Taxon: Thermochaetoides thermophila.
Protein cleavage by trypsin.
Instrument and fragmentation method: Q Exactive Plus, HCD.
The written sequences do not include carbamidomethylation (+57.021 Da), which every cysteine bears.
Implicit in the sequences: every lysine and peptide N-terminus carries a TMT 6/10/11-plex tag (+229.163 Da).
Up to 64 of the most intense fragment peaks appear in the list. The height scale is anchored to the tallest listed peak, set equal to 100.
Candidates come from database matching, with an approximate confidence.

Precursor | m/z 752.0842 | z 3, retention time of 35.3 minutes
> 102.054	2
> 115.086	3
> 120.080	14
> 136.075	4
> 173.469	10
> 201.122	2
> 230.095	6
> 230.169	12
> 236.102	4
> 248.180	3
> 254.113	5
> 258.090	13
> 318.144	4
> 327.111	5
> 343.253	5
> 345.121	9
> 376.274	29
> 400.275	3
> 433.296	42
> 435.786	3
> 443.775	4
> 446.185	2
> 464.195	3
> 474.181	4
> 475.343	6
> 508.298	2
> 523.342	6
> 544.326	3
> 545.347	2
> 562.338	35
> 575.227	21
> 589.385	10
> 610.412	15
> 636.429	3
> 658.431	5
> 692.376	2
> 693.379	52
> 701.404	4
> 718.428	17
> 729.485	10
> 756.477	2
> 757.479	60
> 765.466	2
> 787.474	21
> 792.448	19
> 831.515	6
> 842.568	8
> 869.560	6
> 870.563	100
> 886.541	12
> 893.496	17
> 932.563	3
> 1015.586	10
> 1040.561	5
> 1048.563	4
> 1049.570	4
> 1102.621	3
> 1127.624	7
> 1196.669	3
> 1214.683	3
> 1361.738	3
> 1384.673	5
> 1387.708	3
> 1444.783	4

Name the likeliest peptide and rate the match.
IGPLFLPCSFTVMEGK
Assignment confidence: secure, 99%

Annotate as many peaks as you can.
  102.054 immonium E
  120.080 immonium F
  201.122 TV internal
  230.095 PC-CO internal
  230.169 tag ion
  258.090 PC internal
  327.111 PCS-H2O internal
  343.253 b1
  345.121 PCS internal
  376.274 y1
  400.275 b2
  433.296 y2
  544.326 y3-H2O
  562.338 y3
  610.412 b4
  693.379 y4
  729.485 a5
  757.479 b5
  792.448 y5
  842.568 a6
  870.563 b6
  893.496 y6
  1040.561 y7
  1127.624 precursor 2+
  1196.669 b9-H2O
  1214.683 b9
  1361.738 b10
  1384.673 y10
  1444.783 b11-H2O

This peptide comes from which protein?
DNA damage-inducible protein 1 (CTHT_0029630, G0S8E8, Chaetomium thermophilum), residues 363 to 378.